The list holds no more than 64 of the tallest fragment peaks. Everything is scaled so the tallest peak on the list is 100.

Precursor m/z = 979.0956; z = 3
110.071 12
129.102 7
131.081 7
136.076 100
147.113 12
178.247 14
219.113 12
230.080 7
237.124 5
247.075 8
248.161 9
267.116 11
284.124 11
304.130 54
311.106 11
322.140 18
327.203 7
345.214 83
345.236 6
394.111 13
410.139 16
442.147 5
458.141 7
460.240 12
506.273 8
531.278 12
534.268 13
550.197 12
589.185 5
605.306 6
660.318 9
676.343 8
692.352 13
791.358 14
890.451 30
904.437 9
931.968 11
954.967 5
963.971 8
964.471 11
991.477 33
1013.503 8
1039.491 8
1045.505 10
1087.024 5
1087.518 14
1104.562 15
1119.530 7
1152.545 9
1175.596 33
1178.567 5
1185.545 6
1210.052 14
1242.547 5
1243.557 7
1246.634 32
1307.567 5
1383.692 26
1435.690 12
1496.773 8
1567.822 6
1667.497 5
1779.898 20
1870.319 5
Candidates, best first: {"GTYMDM[+15.9949]MYM[+15.9949]PDALHAAISLMEADPTK": "50%", "GTYMDMM[+15.9949]YM[+15.9949]PDALHAAISLMEADPTK": "45%"}
The doubt is over which residue is modified.
Measured neutral mass: 2934.265 Da
Marked peaks (best match):
110.071 12 imm(H)
129.102 7 y1-H2O
131.081 7 a2
136.076 100 imm(Y)
147.113 12 y1
178.247 14 ?
219.113 12 ?
230.080 7 ?
237.124 5 ?
247.075 8 internal-MD
248.161 9 y2
267.116 11 ?
284.124 11 internal-PDA
304.130 54 b3-H2O
311.106 11 internal-YM[+15.9949]
322.140 18 b3
327.203 7 y3-H2O
345.214 83 y3
345.236 6 ?
394.111 13 internal-MDM[+15.9949]
410.139 16 internal-YMD
442.147 5 internal-M[+15.9949]MY
458.141 7 ?
460.240 12 y4
506.273 8 ?
531.278 12 y5
534.268 13 internal-PDALH
550.197 12 b5-H2O
589.185 5 internal-M[+15.9949]MYM[+15.9949]
605.306 6 internal-PDALHA
660.318 9 y6
676.343 8 ?
692.352 13 y13++
791.358 14 y7
890.451 30 y17++
904.437 9 y8
931.968 11 y18-CH4SO++
954.967 5 y18-H2O++
963.971 8 y18++
964.471 11 y18++ iso1
991.477 33 y9
1013.503 8 y19-CH4SO++
1039.491 8 ?
1045.505 10 y19++
1087.024 5 ?
1087.518 14 ?
1104.562 15 y10
1119.530 7 ?
1152.545 9 ?
1175.596 33 y11
1178.567 5 ?
1185.545 6 ?
1210.052 14 ?
1242.547 5 ?
1243.557 7 ?
1246.634 32 y12
1307.567 5 y23++
1383.692 26 y13
1435.690 12 ?
1496.773 8 y14
1567.822 6 y15
1667.497 5 ?
1779.898 20 y17
1870.319 5 ?

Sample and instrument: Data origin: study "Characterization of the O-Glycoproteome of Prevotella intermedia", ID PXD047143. In terms of species, the sample is from Prevotella intermedia ATCC 25611 = DSM 20706. Conditions of this sample: strain: ATCC 25611. Cleaved with trypsin. Instrument = Orbitrap Fusion Lumos; fragmentation = HCD.